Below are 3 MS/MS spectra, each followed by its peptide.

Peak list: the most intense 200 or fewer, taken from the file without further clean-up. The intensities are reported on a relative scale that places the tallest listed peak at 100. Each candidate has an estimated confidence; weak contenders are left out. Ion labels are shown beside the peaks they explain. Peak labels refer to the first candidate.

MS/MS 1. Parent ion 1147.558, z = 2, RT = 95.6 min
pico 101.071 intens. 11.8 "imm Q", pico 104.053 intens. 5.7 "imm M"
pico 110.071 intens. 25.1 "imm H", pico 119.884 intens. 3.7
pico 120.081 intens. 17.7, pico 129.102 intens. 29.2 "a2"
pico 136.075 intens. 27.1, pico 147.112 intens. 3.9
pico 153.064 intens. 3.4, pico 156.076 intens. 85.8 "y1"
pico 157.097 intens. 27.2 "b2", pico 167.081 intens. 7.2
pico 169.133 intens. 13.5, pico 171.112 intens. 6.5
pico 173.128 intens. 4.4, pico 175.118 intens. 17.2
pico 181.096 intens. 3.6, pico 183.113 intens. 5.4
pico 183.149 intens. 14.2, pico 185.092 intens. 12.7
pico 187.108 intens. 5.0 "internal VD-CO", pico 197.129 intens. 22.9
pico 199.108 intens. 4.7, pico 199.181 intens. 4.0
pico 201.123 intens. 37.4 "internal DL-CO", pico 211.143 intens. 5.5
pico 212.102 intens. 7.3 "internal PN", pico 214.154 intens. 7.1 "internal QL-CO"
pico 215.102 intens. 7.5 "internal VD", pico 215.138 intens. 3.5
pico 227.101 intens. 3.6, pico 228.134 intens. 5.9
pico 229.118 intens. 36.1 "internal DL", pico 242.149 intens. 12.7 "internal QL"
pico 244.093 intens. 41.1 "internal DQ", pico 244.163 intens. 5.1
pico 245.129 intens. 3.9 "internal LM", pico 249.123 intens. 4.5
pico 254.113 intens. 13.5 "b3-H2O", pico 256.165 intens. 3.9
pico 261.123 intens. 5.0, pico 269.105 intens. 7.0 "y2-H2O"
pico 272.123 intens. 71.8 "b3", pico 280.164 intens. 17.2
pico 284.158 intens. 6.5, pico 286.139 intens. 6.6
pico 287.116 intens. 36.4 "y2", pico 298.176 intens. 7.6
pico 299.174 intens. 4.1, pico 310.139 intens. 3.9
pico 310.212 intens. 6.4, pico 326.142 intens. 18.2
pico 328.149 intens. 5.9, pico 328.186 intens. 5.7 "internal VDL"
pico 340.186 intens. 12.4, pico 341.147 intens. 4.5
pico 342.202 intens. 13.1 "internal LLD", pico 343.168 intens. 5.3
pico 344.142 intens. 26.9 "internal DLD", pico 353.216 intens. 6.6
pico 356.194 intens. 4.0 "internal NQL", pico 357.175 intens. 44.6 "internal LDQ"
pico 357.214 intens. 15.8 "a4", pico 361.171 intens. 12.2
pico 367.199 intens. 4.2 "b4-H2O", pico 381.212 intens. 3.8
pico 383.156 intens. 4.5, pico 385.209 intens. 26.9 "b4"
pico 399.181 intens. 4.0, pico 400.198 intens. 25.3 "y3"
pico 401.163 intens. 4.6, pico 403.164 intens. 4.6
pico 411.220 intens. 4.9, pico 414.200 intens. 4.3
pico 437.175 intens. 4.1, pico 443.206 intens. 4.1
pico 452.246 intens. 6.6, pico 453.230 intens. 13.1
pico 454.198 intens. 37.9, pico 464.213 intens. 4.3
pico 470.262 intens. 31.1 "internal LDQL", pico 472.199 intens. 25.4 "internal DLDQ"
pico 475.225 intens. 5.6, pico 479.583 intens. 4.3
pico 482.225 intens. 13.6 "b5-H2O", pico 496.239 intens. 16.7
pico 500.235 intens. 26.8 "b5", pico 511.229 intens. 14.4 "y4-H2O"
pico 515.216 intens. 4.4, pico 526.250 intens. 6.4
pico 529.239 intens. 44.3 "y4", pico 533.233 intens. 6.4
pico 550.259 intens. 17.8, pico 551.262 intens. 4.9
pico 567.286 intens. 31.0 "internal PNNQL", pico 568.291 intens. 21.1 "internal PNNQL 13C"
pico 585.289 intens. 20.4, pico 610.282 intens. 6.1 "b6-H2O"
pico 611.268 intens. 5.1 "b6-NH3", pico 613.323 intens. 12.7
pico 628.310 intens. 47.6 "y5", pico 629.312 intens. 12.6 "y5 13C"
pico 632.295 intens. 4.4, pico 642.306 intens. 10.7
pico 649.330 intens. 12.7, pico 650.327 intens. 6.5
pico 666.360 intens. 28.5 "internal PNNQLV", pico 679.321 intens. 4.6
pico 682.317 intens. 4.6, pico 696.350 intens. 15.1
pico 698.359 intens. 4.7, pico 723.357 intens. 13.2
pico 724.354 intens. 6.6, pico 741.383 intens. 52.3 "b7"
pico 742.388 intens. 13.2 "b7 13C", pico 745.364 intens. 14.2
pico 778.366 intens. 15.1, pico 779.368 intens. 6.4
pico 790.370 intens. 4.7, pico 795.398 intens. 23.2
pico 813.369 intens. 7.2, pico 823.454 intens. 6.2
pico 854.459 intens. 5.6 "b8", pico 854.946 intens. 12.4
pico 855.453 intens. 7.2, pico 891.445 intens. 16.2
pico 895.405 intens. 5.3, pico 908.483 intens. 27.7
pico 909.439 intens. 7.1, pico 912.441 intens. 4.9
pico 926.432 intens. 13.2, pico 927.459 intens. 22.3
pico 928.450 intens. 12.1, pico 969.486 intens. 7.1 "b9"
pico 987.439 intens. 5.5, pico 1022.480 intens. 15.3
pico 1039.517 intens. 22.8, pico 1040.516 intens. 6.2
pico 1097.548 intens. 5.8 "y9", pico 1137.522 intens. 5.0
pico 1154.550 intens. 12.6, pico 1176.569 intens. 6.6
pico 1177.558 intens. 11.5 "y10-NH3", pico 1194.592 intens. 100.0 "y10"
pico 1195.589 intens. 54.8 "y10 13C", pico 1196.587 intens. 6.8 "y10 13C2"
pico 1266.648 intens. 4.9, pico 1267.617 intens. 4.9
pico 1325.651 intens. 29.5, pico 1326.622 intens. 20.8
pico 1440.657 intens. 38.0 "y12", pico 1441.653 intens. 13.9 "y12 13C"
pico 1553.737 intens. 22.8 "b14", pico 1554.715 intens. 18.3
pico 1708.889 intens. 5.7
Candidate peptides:
  GVDLDQLLDMPNNQLVELMH [confident, 99%]
PTMs: none
Source protein: 40S ribosomal protein S15 (RpS15, Q7JZW2)
Peptide ends: one end was not made by the enzyme
Order not shown by the fragments: G1-V2, Q6-L7, N12-Q14

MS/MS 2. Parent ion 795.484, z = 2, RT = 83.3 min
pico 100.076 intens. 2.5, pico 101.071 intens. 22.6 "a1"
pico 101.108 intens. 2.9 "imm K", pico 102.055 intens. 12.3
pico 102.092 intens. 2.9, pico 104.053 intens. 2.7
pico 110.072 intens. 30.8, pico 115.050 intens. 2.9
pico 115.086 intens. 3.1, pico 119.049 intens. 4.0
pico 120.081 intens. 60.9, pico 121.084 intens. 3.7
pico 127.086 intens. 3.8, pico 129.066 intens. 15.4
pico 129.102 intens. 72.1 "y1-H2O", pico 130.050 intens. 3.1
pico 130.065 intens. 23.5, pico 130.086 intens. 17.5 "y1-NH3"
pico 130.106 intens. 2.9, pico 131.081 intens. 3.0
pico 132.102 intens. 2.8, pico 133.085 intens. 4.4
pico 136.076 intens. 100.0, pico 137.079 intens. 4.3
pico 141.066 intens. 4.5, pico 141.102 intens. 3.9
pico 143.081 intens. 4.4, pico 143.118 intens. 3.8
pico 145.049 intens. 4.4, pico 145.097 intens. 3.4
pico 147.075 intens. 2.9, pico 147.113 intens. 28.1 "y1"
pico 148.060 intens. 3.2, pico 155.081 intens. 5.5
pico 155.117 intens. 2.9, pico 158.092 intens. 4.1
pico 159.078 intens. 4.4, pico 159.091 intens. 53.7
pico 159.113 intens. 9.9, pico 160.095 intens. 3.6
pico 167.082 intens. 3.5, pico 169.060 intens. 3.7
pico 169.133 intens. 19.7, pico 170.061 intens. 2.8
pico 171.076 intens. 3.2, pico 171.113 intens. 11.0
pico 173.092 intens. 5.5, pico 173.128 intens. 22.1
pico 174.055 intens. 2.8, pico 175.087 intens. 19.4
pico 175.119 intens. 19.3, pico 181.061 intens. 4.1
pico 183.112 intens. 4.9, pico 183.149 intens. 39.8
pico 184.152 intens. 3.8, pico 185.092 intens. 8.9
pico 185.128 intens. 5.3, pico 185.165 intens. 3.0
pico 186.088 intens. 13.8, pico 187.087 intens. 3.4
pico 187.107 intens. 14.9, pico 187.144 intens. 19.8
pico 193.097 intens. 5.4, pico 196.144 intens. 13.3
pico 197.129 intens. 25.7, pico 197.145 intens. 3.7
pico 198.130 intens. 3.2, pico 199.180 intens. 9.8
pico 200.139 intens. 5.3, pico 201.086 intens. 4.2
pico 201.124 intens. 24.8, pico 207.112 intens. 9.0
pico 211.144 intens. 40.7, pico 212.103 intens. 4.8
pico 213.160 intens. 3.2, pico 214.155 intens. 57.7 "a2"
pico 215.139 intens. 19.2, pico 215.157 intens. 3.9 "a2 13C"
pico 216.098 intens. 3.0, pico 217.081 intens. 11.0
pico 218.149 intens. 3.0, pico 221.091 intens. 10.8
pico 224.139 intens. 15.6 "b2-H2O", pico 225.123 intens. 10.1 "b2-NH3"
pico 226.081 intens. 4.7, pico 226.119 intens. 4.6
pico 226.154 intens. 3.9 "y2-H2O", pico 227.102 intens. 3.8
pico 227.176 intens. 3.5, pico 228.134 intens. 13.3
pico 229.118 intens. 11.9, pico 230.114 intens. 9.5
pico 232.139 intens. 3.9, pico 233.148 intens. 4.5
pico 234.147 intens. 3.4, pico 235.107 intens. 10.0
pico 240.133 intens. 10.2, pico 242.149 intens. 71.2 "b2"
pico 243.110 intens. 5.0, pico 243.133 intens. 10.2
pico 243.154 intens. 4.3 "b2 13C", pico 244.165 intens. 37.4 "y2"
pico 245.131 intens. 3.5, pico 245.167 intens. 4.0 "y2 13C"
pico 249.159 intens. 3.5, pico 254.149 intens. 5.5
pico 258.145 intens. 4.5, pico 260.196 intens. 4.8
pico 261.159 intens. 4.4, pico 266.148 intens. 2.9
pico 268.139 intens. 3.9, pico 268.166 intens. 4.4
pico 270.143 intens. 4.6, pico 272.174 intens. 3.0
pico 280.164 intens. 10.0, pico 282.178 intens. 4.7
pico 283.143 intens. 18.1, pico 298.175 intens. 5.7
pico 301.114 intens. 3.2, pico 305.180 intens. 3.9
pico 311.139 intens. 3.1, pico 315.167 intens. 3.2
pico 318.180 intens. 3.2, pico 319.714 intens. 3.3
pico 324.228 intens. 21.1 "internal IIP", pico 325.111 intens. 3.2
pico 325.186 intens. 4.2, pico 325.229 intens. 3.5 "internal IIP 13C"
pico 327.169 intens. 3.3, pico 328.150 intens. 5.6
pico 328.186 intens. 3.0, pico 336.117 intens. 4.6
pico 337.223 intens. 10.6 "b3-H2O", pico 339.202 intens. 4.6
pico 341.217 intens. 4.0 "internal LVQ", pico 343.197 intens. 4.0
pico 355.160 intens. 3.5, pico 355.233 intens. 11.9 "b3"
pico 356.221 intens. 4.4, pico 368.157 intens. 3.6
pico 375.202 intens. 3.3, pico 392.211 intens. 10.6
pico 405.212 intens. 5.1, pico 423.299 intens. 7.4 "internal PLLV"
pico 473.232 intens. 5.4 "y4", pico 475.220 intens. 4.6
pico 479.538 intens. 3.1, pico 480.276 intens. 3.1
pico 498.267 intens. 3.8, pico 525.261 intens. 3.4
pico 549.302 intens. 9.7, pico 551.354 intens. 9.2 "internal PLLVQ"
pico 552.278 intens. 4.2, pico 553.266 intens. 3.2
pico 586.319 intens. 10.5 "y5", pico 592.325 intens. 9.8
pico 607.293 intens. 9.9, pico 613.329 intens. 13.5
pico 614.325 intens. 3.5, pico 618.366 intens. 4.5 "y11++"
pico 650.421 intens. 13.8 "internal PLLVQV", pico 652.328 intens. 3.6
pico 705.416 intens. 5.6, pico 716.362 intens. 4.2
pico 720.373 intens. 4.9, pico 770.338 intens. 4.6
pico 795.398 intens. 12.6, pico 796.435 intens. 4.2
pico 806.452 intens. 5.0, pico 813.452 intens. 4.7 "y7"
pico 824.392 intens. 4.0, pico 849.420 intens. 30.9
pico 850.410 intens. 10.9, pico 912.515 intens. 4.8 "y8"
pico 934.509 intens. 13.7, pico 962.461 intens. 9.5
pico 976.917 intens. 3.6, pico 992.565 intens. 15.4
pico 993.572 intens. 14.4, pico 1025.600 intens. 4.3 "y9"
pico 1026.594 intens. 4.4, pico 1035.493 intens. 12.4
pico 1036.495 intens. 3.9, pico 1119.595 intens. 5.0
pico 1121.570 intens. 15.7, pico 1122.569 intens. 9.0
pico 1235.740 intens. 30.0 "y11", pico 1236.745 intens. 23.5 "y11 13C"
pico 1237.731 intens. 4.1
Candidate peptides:
  QIIPLLVQVINDPK [confident, 99%]
PTMs: none
Source protein: FI07923p (Karybeta3, Q9VN44)
Peptide ends: one end was not made by the enzyme
Order not shown by the fragments: Q1-I2, P4-L5, Q8-V9, N11-D12

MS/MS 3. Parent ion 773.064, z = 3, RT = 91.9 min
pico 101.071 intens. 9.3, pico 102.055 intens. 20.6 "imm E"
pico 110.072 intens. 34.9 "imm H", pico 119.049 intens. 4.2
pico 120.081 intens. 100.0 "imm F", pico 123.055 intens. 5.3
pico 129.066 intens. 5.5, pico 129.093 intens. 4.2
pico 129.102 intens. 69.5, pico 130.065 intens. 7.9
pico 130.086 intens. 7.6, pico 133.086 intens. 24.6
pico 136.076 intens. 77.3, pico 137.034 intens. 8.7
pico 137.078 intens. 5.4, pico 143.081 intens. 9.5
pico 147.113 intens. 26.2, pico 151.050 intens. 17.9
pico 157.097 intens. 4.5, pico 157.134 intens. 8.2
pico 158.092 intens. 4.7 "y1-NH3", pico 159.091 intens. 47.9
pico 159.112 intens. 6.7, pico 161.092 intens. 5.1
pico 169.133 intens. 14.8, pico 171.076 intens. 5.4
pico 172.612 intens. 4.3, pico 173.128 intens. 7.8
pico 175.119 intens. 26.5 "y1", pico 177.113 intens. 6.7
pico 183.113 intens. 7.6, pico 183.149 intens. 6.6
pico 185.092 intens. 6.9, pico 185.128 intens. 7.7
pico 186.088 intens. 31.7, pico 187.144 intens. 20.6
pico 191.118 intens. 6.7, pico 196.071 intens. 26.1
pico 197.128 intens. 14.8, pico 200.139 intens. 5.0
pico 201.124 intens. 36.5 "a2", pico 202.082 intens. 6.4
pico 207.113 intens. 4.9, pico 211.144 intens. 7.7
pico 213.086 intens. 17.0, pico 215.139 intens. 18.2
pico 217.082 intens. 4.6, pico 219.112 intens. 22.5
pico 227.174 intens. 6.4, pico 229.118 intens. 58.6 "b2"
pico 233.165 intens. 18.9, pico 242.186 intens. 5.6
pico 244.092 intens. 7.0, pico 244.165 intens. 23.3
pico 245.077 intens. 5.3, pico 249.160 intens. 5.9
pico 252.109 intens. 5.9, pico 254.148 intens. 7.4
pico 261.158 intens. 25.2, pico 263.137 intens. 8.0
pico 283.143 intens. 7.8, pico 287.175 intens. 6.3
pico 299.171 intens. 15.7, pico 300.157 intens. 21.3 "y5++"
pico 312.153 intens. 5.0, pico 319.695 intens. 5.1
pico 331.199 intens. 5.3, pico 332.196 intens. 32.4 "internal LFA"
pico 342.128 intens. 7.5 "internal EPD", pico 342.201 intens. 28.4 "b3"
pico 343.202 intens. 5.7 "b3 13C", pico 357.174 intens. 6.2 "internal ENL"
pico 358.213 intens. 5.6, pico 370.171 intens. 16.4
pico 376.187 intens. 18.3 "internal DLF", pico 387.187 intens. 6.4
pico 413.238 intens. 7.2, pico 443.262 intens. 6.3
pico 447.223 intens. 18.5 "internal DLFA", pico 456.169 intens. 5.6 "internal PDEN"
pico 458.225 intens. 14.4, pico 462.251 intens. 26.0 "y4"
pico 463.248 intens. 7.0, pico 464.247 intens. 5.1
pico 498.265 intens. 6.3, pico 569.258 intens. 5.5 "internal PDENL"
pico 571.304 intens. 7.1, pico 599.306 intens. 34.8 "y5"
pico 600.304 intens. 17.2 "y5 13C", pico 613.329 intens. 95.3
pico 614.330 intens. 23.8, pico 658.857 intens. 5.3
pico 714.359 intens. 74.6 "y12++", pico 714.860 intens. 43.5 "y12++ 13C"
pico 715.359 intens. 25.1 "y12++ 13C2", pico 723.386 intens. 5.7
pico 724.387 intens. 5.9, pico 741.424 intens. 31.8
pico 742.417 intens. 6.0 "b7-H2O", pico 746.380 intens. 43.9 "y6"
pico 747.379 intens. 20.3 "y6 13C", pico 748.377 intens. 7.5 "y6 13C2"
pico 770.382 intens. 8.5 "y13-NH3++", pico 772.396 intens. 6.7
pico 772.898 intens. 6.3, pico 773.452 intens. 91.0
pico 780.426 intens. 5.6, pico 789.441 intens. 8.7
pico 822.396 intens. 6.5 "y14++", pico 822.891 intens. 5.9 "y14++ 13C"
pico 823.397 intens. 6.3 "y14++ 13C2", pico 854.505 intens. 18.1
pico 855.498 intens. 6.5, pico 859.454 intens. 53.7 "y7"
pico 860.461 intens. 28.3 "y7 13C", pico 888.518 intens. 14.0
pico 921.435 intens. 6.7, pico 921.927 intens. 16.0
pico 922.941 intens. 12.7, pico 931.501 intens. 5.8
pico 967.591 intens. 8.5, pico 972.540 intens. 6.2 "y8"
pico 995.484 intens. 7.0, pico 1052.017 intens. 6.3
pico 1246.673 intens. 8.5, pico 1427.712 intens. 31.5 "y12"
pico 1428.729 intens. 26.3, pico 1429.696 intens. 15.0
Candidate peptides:
  LDLFALSEPDENLLFHGVMR picked at isotope +1 [confident, 99%]
PTMs: none
Source protein: LD24616p (cno, Q95TT5)
Order not shown by the fragments: L1-D2, F4-L6, S7-E8, P9-N12, G17-M19

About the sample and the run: Organism: Drosophila melanogaster. Digest: trypsin. Instrument: Q Exactive; fragmentation: HCD.